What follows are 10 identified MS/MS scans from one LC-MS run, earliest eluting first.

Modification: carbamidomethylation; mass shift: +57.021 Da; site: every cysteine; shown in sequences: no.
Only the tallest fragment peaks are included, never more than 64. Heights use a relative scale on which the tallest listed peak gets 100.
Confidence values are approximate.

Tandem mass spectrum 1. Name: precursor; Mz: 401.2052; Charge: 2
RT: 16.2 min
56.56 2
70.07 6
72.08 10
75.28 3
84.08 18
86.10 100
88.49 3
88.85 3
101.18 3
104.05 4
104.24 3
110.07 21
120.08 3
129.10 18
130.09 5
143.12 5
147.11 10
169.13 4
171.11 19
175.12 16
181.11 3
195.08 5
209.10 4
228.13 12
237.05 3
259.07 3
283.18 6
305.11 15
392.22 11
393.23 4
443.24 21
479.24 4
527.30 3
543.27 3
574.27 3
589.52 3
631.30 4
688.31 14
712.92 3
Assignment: LGGMGGGPR
How sure: secure
PTMs: none; Protein match: C2H2-type domain-containing protein (PSYICH_LOCUS9423, A0A9P0CY45); Measured neutral mass: 800.396 Da; Residues the ladder does not order: G5-P8
Annotated peaks: 86.10 = immonium L/I, 443.24 = y_5, 171.11 = b_2, 175.12 = y_1, 688.31 = y_8, 228.13 = b_3, 70.07 = immonium P, 143.12 = a_2, 104.05 = immonium M, 631.30 = y_7, 574.27 = y_6

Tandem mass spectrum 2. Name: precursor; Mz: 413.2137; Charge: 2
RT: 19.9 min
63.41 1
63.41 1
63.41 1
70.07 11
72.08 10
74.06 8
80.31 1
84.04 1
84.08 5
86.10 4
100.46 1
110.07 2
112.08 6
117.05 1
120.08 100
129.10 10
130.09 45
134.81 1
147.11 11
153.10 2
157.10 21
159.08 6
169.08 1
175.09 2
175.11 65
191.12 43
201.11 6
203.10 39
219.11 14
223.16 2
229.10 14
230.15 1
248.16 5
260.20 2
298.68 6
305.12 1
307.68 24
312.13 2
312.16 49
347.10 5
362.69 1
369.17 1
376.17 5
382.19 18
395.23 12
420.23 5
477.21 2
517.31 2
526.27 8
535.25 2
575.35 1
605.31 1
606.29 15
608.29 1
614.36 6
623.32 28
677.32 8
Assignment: TTPMFTK
How sure: secure
PTMs: none; Protein match: ATP-citrate synthase (PSYICH_LOCUS3022, A0A9P0CK62); Measured neutral mass: 824.413 Da; Residues the ladder does not order: none
Annotated peaks: 120.08 = immonium F, 175.11 = a_2, 312.16 = y_5^2, 130.09 = y_1-NH3, 203.10 = b_2, 623.32 = y_5, 606.29 = y_5-NH3, 229.10 = int. PM, 395.23 = y_3, 70.07 = immonium P, 147.11 = y_1, 129.10 = y_1-H2O, 74.06 = a_1, 526.27 = y_4, 201.11 = int. PM-CO, 376.17 = int. PMF, 248.16 = y_2, 84.08 = immonium K-NH3, 477.21 = int. TPMF, 605.31 = y_5-H2O, 362.69 = y_6^2, 230.15 = y_2-H2O

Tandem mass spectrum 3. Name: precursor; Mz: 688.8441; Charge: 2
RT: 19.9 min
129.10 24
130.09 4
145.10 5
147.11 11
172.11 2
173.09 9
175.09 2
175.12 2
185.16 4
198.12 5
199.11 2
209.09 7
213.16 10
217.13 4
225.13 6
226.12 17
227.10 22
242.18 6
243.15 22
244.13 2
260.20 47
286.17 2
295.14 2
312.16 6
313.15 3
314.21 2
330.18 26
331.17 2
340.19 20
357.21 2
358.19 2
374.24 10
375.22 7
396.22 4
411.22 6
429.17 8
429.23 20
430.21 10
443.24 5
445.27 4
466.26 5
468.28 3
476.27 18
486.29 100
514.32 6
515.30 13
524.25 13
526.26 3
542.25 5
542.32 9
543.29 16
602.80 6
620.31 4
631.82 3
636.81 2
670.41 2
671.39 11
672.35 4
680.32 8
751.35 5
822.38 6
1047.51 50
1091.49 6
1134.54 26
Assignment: NKSPQAMMGAVSR
How sure: secure
PTMs: none; Protein match: ATP synthase subunit f, mitochondrial (PSYICH_LOCUS3112, A0A9P0CMG5); Measured neutral mass: 1375.674 Da; Residues the ladder does not order: P4-M7, M8-S12
Annotated peaks: 1047.51 = y_10, 1134.54 = y_11, 330.18 = b_3, 243.15 = b_2, 226.12 = b_2-NH3, 524.25 = y_10^2, 680.32 = prec-NH3^2, 225.13 = b_2-H2O, 312.16 = b_3-H2O, 620.31 = y_6, 631.82 = y_12^2, 313.15 = b_3-NH3, 175.12 = y_1

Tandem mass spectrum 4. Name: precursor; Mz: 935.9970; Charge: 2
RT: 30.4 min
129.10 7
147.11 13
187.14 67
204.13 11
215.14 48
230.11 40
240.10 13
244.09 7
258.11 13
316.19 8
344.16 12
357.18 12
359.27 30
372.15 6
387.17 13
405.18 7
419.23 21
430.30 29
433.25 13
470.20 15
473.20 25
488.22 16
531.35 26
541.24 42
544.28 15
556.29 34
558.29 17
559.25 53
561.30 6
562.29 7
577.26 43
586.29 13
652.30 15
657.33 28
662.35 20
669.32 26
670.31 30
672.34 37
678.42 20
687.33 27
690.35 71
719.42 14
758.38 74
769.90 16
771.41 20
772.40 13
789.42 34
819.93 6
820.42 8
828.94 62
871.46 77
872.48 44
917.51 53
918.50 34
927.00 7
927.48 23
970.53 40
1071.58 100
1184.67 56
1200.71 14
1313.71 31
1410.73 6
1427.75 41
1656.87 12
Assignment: TITQNEITVITTHNTGK
How sure: secure
PTMs: none; Protein match: Uncharacterized protein (PSYICH_LOCUS4384, A0A9P0CR35); Measured neutral mass: 1869.979 Da; Residues the ladder does not order: T1-I2, N14-T15
Annotated peaks: 1071.58 = y_10, 871.46 = y_8, 758.38 = y_7, 187.14 = a_2, 828.94 = y_15^2, 1184.67 = y_11, 215.14 = b_2, 1427.75 = y_13, 230.11 = int. TQ, 970.53 = y_9, 556.29 = y_5, 1313.71 = y_12, 657.33 = y_6, 687.33 = b_6, 669.32 = b_6-H2O, 473.20 = int. TQNE, 927.48 = prec-NH3^2, 419.23 = y_4, 558.29 = b_5, 769.90 = y_14-NH3^2, 147.11 = y_1, 357.18 = int. NEI, 1656.87 = y_15, 344.16 = int. TQN, 204.13 = y_2, 820.42 = y_15-NH3^2, 316.19 = b_3, 927.00 = prec-H2O^2, 244.09 = int. NE, 129.10 = y_1-H2O, 1410.73 = y_13-NH3, 819.93 = y_15-H2O^2, 372.15 = int. QNE

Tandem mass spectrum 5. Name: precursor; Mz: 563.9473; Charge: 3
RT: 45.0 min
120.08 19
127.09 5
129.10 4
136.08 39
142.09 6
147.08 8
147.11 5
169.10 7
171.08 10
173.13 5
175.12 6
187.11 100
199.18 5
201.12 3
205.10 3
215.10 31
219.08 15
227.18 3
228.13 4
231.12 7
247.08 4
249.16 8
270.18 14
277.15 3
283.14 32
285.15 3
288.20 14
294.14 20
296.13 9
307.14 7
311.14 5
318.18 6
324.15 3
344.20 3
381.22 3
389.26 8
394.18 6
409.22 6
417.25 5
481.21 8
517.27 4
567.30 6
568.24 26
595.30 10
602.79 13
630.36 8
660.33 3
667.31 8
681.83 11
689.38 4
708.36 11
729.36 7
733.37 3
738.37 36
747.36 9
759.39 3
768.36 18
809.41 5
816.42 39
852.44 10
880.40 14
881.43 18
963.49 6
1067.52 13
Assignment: DVLGTHWITVSSSCK
How sure: secure
PTMs: only the fixed ones; Protein match: non-specific serine/threonine protein kinase (PSYICH_LOCUS4557, A0A9P0CR31); Measured neutral mass: 1688.820 Da; Residues the ladder does not order: D1-V2, G4-T5
Annotated peaks: 187.11 = a_2, 738.37 = y_13^2, 215.10 = b_2, 568.24 = y_5, 881.43 = y_8, 768.36 = y_7, 270.18 = int. VLG, 1067.52 = y_9, 602.79 = y_10^2, 681.83 = y_12^2, 296.13 = int. GTH, 667.31 = y_6, 481.21 = y_4, 307.14 = y_2, 729.36 = y_13-H2O^2, 394.18 = y_3, 409.22 = int. LGTH, 173.13 = int. TV-CO, 147.11 = y_1, 129.10 = y_1-H2O, 324.15 = int. HW, 201.12 = int. TV

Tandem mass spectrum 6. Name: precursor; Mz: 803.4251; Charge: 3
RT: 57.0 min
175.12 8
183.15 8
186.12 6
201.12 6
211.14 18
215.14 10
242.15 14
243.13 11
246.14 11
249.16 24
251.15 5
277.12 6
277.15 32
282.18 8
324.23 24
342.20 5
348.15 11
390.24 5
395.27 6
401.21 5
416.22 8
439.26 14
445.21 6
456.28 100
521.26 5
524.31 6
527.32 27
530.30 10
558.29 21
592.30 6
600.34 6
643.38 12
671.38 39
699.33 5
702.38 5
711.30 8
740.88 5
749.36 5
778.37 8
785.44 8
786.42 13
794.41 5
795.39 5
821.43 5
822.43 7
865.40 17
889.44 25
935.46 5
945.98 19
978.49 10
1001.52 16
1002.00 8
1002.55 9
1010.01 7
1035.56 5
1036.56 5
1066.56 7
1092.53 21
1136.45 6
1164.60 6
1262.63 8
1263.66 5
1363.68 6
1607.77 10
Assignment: LYIQLGLPATFEKYEEQTHK
How sure: probable
PTMs: none; Measured neutral mass: 2407.253 Da; Residues the ladder does not order: L1-Y2, G6-L7, P8-K20
Annotated peaks: 671.38 = b_6-NH3, 277.15 = b_2, 889.44 = y_15^2, 249.16 = a_2, 945.98 = y_16^2, 1607.77 = y_13, 282.18 = int. LPA, 1010.01 = y_17^2, 1066.56 = y_18^2, 390.24 = b_3, 795.39 = y_13-H2O^2

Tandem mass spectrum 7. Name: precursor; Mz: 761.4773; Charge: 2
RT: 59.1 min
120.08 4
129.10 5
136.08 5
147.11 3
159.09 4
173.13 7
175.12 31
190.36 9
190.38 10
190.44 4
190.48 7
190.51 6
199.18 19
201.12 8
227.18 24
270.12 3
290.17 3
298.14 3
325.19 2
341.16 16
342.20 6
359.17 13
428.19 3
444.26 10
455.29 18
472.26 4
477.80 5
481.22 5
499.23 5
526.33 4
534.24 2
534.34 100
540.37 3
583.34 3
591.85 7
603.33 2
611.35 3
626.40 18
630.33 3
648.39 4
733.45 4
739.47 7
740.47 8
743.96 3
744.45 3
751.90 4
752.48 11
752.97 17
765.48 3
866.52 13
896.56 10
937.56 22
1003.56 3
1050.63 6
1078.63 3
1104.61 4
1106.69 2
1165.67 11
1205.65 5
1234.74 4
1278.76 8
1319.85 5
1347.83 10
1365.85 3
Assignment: LLLDIATRPLQLR
How sure: secure
PTMs: none; Protein match: Cytochrome b-c1 complex subunit 2, mitochondrial (PSYICH_LOCUS1411, A0A9P0G6Y1); Measured neutral mass: 1520.940 Da; Residues the ladder does not order: A6-R8, P9-L10
Annotated peaks: 534.34 = y_9^2, 175.12 = y_1, 227.18 = b_2, 937.56 = y_8-NH3, 199.18 = a_2, 626.40 = y_5, 455.29 = b_4, 752.97 = prec-NH3^2, 866.52 = y_7-NH3, 752.48 = prec-H2O^2, 1165.67 = y_10-NH3, 896.56 = b_8, 1347.83 = b_12, 1278.76 = y_11-NH3, 591.85 = y_10^2, 342.20 = int. LLD, 1050.63 = y_9-NH3, 477.80 = y_8^2, 648.39 = y_11^2, 1234.74 = b_11, 765.48 = y_6-NH3, 583.34 = y_10-NH3^2, 1106.69 = b_10

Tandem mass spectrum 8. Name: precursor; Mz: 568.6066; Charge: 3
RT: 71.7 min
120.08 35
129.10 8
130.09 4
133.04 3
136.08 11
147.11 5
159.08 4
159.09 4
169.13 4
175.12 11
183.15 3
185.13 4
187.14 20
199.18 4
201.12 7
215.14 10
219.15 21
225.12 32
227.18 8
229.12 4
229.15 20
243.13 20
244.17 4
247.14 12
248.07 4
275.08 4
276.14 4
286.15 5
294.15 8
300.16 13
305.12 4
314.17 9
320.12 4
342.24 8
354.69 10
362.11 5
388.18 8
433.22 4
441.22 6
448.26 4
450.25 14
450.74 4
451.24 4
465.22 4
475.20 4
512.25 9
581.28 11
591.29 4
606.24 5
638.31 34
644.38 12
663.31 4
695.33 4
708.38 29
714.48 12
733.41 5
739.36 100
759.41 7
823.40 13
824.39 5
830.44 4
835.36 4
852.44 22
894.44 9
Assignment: VFMSCNLITGMFQR
How sure: secure
PTMs: only the fixed ones; Protein match: Elongation factor 1-gamma (PSYICH_LOCUS10838, A0A9P0D676); Measured neutral mass: 1702.798 Da; Residues the ladder does not order: V1-F2, M3-S4, C5-L7, F12-Q13
Annotated peaks: 739.36 = y_6, 120.08 = immonium F, 638.31 = y_5, 852.44 = y_7, 219.15 = a_2, 187.14 = int. IT-CO, 450.25 = y_3, 247.14 = b_2, 175.12 = y_1, 581.28 = y_4, 215.14 = int. IT, 227.18 = int. LI, 362.11 = int. SCN, 286.15 = y_2-NH3, 465.22 = b_4, 835.36 = b_7-NH3, 276.14 = int. FQ, 159.08 = int. TG, 275.08 = int. CN, 433.22 = y_3-NH3, 199.18 = int. LI-CO, 475.20 = int. SCNL, 248.07 = int. SC, 133.04 = immonium C(cam)

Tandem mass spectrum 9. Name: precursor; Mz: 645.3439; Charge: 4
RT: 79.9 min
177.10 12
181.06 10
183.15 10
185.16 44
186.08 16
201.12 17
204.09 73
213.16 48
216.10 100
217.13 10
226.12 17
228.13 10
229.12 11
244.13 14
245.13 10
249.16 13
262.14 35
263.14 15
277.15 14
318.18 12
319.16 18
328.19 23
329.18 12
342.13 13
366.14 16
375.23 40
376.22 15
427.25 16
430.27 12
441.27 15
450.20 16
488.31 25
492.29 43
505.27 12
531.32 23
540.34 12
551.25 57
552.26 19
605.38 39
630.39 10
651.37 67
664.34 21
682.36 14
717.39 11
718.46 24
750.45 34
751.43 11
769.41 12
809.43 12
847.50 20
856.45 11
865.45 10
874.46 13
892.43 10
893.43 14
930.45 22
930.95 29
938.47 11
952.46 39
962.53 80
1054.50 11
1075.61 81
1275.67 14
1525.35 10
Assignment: VLVDLYEEVDKPEDALVYIIDK
How sure: secure
PTMs: none; Protein match: c-Myc-binding protein (PSYICH_LOCUS14790, A0A9P0D822); Measured neutral mass: 2577.346 Da; Residues the ladder does not order: V1-L2, V3-D4, V9-K11, P12-L16, D21-K22
Annotated peaks: 651.37 = y_5, 213.16 = b_2, 185.16 = a_2, 375.23 = y_3, 262.14 = y_2, 750.45 = y_6, 488.31 = y_4, 328.19 = int. LVD, 427.25 = b_4, 376.22 = int. LVY, 441.27 = int. LVDL, 1275.67 = y_11, 244.13 = y_2-H2O, 342.13 = int. PED, 540.34 = b_5, 809.43 = y_14^2, 938.47 = y_16^2, 865.45 = y_15-NH3^2

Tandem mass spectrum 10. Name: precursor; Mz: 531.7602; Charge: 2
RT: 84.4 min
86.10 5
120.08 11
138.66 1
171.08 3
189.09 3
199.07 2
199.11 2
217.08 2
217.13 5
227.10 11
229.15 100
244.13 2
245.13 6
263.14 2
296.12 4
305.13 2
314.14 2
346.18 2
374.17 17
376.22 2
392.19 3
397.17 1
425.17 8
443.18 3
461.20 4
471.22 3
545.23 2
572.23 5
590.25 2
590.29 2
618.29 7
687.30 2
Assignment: ESPEFPFPL
How sure: secure
PTMs: none; Protein match: NADP-dependent oxidoreductase domain-containing protein (PSYICH_LOCUS2751, A0A9P0G968); Measured neutral mass: 1061.506 Da; Residues the ladder does not order: E1-S2, P8-L9
Annotated peaks: 229.15 = y_2, 374.17 = int. PEF, 227.10 = int. PE, 120.08 = immonium F, 425.17 = b_4-H2O, 618.29 = int. PEFPF, 245.13 = int. FP, 572.23 = b_5-H2O, 217.13 = int. FP-CO, 86.10 = immonium L/I, 461.20 = int. SPEF, 296.12 = b_3-H2O, 471.22 = int. PEFP, 443.18 = b_4, 189.09 = a_2, 590.25 = b_5, 199.07 = b_2-H2O, 217.08 = b_2, 687.30 = b_6, 314.14 = b_3, 199.11 = int. PE-CO, 376.22 = y_3

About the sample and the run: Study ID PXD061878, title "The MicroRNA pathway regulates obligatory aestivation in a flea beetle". The sample derives from Psylliodes chrysocephalus. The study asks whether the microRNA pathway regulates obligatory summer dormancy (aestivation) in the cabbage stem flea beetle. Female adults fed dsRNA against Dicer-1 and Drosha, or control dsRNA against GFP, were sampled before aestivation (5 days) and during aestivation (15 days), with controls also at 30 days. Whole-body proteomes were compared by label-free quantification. Experimental condition: material: whole body, adult females (pool of 4). Digestion was done with trypsin. MS instrument: Q Exactive | fragmentation: HCD.